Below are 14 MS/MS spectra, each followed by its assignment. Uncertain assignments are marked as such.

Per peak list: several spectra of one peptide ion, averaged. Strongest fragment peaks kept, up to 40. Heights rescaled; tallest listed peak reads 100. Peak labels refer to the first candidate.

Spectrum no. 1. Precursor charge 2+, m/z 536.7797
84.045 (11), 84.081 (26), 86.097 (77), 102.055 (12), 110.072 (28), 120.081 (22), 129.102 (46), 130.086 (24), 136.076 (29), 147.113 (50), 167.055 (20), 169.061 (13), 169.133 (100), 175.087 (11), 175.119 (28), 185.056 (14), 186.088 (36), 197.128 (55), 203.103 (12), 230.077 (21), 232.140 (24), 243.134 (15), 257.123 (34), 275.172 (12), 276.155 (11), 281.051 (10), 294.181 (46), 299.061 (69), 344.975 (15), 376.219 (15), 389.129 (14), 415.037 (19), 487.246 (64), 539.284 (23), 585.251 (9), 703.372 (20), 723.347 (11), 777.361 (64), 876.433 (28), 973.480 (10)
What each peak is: 147.113 -> y1+, 276.155 -> y2+, 777.361 -> y7+, 876.433 -> y8+, 973.480 -> y9+, 487.246 -> y9++, 197.128 -> b2+, 129.102 -> y1-H2O+, 130.086 -> y1-NH3+, 169.133 -> a2+, 243.134 -> internal IE, 389.129 -> internal SDAD, 585.251 -> internal PVSDAD, 84.045 -> imm(E-H2O), 84.081 -> imm(K-NH3), 86.097 -> imm(L/I), 102.055 -> imm(E)
Interpretation: VPVSDADIEK
Certainty: 0.99

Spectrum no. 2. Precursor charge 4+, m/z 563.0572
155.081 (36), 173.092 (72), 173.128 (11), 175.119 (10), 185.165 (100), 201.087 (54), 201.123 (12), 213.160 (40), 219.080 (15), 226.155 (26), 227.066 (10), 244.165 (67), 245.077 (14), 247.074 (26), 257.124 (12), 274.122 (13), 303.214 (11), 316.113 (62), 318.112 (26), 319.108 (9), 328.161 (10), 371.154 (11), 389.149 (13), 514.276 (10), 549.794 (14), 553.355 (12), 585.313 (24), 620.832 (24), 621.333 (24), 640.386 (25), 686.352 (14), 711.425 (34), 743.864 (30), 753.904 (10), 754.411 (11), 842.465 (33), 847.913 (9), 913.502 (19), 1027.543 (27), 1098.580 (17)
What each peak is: 244.165 -> y2+, 753.904 -> y13++, 213.160 -> b2+, 686.352 -> b13++, 226.155 -> y2-H2O+, 185.165 -> a2+, 319.108 -> internal TGC(+57.02), 754.411 -> y13++ isotope
Interpretation: VIVTGC(+57.02)LGAKEDQIREVHPK
Certainty: 0.60

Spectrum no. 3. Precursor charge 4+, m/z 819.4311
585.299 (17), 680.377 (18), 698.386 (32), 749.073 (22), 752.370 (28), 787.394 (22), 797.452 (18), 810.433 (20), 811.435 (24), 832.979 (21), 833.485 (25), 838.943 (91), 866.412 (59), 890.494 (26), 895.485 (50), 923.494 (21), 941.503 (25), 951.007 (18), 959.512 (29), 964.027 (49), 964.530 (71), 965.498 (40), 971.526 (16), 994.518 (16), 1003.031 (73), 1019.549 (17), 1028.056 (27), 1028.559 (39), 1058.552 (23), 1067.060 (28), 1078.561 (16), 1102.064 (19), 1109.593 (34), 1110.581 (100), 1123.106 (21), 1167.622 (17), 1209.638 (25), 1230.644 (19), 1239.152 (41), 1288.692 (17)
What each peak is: 752.370 -> y6+, 866.412 -> y7+, 1078.561 -> y9+, 810.433 -> y14++, 838.943 -> y15++, 895.485 -> y16++, 959.512 -> y17++, 1003.031 -> y18++, 1167.622 -> y21++, 585.299 -> b8+, 698.386 -> b9+, 797.452 -> b10+, 941.503 -> b12+, 951.007 -> y17-NH3++, 994.518 -> y18-NH3++, 1058.552 -> y19-H2O++, 1102.064 -> y20-H2O++, 1230.644 -> y23-H2O++, 680.377 -> b9-H2O+, 923.494 -> b12-H2O+
Interpretation: VAAASAGGIVGSLSQ(+0.98)SQLGNLGEKLVNSQFSQR
Certainty: 0.85

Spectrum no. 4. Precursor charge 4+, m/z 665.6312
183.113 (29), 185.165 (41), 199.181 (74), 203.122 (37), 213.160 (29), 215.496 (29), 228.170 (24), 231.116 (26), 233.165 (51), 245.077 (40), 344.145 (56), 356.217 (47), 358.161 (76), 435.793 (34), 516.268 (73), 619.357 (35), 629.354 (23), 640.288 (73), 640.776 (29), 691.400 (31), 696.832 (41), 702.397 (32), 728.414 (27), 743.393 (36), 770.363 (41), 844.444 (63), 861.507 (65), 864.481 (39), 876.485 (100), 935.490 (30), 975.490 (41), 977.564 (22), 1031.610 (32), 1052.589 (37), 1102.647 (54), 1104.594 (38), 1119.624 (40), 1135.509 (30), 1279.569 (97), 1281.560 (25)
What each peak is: 435.793 -> y7++, 728.414 -> y12++, 1052.589 -> y18++, 228.170 -> b2+
Interpretation: VKLTNPDVTVHLEVEDDRLLLIK
Certainty: 0.60

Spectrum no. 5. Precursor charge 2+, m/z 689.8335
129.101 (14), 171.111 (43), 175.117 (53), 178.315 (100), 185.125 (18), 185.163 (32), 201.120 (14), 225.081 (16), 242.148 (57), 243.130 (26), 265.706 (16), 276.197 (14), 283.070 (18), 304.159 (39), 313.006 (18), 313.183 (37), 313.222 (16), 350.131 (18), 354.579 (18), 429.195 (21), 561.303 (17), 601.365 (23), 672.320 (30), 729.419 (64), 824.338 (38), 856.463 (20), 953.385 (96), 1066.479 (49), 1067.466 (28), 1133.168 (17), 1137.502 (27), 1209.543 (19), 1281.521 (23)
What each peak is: 175.117 -> y1+, 304.159 -> y2+, 824.338 -> y6+, 953.385 -> y7+, 1066.479 -> y8+, 1137.502 -> y9+, 171.111 -> b2+, 242.148 -> b3+, 313.183 -> b4+, 185.125 -> internal AI, 243.130 -> internal IE, 1067.466 -> y8+ isotope
Interpretation: VAAAIEQNYDER
Certainty: 0.99

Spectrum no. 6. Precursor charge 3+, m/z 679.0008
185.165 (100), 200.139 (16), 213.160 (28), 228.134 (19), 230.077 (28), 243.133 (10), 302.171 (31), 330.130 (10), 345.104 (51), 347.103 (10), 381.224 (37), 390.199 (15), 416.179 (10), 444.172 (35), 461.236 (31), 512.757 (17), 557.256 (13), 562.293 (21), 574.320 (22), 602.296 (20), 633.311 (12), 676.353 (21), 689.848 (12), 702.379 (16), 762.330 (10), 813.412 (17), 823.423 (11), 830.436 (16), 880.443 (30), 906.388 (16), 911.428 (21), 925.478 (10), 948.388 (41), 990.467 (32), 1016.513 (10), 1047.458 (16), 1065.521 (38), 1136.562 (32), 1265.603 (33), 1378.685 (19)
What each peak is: 381.224 -> y3+, 676.353 -> y6+, 823.423 -> y7+, 880.443 -> y8+, 1065.521 -> y10+, 1136.562 -> y11+, 1265.603 -> y12+, 633.311 -> y12++, 1378.685 -> y13+, 689.848 -> y13++, 213.160 -> b2+, 185.165 -> a2+, 243.133 -> internal IE, 330.130 -> internal DDV
Interpretation: VIN(+0.98)DDVIEAGQGFGTHPHK
Certainty: 0.99

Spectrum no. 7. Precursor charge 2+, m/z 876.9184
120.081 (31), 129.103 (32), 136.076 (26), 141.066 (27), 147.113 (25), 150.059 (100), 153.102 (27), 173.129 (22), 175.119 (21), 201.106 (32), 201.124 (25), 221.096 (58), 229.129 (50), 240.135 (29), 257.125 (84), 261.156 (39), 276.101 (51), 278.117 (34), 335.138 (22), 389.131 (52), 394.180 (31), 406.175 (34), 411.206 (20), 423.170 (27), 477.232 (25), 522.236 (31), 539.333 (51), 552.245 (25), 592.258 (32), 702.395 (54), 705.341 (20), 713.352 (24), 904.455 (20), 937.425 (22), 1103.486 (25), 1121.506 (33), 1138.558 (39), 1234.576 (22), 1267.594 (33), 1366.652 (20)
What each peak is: 150.059 -> y1+, 221.096 -> y2+, 278.117 -> y3+, 335.138 -> y4+, 406.175 -> y5+, 394.180 -> b3+, 522.236 -> b4+, 1234.576 -> b12+, 713.352 -> b7-CH4SO+, 1103.486 -> b11-H2O+, 257.125 -> internal AGGA, 423.170 -> internal FM(+15.99)Q, 120.081 -> imm(F)
Interpretation: VFM(+15.99)QPASEGTGIIAGGAM
Certainty: 0.99

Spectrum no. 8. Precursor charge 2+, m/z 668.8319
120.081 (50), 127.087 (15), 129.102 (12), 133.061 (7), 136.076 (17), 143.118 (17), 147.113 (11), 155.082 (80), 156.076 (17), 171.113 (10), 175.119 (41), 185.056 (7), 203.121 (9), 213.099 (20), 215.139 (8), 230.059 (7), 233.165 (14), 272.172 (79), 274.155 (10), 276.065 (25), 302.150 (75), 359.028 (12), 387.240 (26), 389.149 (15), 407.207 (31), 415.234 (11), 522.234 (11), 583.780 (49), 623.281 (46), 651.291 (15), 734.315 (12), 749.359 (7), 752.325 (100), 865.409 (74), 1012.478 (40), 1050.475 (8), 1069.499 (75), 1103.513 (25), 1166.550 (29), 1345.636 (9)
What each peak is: 175.119 -> y1+, 407.207 -> y3+, 522.234 -> y4+, 623.281 -> y5+, 752.325 -> y6+, 865.409 -> y7+, 1012.478 -> y8+, 1069.499 -> y9+, 1166.550 -> y10+, 583.780 -> y10++, 171.113 -> b2+, 734.315 -> y6-H2O+, 143.118 -> a2+, 127.087 -> internal PG-CO, 155.082 -> internal PG, 302.150 -> internal PGF, 415.234 -> internal PGFI, 120.081 -> imm(F)
Interpretation: VAPGFIETDMTR
Certainty: 0.99

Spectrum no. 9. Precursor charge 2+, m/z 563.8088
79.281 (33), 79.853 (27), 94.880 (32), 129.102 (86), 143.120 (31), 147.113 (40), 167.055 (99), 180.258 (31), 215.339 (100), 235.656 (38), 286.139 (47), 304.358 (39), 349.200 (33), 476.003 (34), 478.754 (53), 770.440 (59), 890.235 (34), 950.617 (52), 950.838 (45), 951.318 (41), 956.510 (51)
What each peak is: 147.113 -> y1+, 770.440 -> y7+, 956.510 -> y9+, 478.754 -> y9++, 286.139 -> b3+, 129.102 -> y1-H2O+, 143.120 -> a2+
Interpretation: VADAPKPTAEK
Certainty: 0.90

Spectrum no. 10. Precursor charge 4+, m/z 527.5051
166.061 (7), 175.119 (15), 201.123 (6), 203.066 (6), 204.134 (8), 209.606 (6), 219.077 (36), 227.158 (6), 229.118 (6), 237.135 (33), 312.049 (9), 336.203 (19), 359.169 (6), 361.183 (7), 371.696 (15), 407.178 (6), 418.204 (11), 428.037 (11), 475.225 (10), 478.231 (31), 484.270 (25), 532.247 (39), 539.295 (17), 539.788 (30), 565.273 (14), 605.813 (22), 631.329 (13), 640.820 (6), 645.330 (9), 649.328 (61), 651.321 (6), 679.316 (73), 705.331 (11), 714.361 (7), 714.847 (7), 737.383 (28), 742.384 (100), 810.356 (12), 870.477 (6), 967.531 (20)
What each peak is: 175.119 -> y1+, 361.183 -> y3+, 418.204 -> y4+, 209.606 -> y4++, 475.225 -> y5+, 532.247 -> y6+, 645.330 -> y7+, 742.384 -> y8+, 371.696 -> y8++, 870.477 -> y9+, 967.531 -> y10+, 484.270 -> y10++, 605.813 -> y12++, 649.328 -> y13++, 714.847 -> y14++, 237.135 -> b2+, 336.203 -> b3+, 565.273 -> b6+, 679.316 -> b7+, 810.356 -> b8+, 539.295 -> y11-H2O++, 539.788 -> y11-NH3++, 640.820 -> y13-NH3++, 651.321 -> a7+, 203.066 -> internal SD, 219.077 -> internal MS
Interpretation: VHVGGDNMSDQPKPLGGGGER
Certainty: 0.99

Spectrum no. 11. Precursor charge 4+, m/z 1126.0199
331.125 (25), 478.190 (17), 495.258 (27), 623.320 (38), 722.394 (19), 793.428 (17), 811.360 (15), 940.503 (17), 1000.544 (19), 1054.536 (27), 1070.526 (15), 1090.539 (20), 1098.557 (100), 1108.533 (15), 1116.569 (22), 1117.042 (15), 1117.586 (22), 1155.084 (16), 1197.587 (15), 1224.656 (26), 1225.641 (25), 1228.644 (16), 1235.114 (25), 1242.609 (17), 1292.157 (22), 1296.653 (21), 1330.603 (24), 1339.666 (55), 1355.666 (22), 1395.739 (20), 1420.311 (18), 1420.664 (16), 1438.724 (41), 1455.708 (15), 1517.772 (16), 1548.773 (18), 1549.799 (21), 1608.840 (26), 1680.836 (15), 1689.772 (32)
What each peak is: 495.258 -> y4+, 623.320 -> y5+, 722.394 -> y6+, 793.428 -> y7+, 940.503 -> y8+, 1054.536 -> y9+, 1224.656 -> y11+, 1339.666 -> y12+, 1438.724 -> y13+, 1608.840 -> y15+, 1117.042 -> y20++, 1108.533 -> y20-NH3++, 1455.708 -> y26-H2O++, 331.125 -> internal NTD, 478.190 -> internal NTDF, 1225.641 -> y11+ isotope
Interpretation: TYDSDNFM(+15.99)QQRGNGFATYRNTDFFGLVDGLNFAVQYQGK
Certainty: 0.90

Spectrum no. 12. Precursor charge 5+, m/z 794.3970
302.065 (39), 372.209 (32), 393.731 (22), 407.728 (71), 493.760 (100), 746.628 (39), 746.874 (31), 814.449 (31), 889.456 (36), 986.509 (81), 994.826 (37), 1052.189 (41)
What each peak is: 889.456 -> y8+, 986.509 -> y9+, 493.760 -> y9++, 1052.189 -> y28+++, 372.209 -> b6++, 814.449 -> b7+, 407.728 -> b7++, 994.826 -> b26+++
Interpretation: VHRVNHAPANAQEHEVARPSPQHQYQPPYASAQPR
Certainty: 0.60

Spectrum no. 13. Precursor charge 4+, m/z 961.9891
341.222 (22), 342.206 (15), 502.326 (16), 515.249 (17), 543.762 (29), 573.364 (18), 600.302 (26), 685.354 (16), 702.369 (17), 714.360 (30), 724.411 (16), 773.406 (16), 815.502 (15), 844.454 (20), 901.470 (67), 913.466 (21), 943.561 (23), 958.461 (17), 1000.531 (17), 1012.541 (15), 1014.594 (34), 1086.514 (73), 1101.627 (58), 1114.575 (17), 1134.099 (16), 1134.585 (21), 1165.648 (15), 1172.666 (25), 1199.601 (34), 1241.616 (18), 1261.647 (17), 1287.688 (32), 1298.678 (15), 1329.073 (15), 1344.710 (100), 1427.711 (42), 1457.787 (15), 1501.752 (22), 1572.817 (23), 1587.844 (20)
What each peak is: 702.369 -> y5+, 773.406 -> y6+, 901.470 -> y8+, 1000.531 -> y9+, 1114.575 -> y10+, 1261.647 -> y11+, 1587.844 -> y15+, 1012.541 -> y18++, 1134.099 -> y20++, 341.222 -> b3+, 844.454 -> b8+, 685.354 -> y5-NH3+, 1134.585 -> y20++ isotope
Interpretation: VLQAADFVYQDSQLGWWHIGLGVFNVGAAYIHNR
Certainty: 0.90

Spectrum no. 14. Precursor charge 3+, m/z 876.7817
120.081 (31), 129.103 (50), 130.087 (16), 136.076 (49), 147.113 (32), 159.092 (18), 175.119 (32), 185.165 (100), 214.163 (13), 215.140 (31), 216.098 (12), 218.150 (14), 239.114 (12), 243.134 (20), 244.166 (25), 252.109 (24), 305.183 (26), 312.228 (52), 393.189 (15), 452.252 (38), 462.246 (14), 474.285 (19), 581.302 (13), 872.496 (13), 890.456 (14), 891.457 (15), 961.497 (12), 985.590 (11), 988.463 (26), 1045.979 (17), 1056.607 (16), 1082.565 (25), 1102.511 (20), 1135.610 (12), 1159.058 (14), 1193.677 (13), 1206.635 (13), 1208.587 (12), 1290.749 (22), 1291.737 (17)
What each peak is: 147.113 -> y1+, 218.150 -> y2+, 305.183 -> y3+, 452.252 -> y4+, 988.463 -> y17++, 1045.979 -> y18++, 1102.511 -> y19++, 1159.058 -> y20++, 1208.587 -> y21++, 312.228 -> b3+, 129.103 -> y1-H2O+, 130.087 -> y1-NH3+, 185.165 -> a2+, 120.081 -> imm(F), 136.076 -> imm(Y)
Interpretation: VLVILDGYGYREEQQDNAIFSAK
Certainty: 0.90

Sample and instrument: Derived from Escherichia coli. Peptides were fragmented with HCD.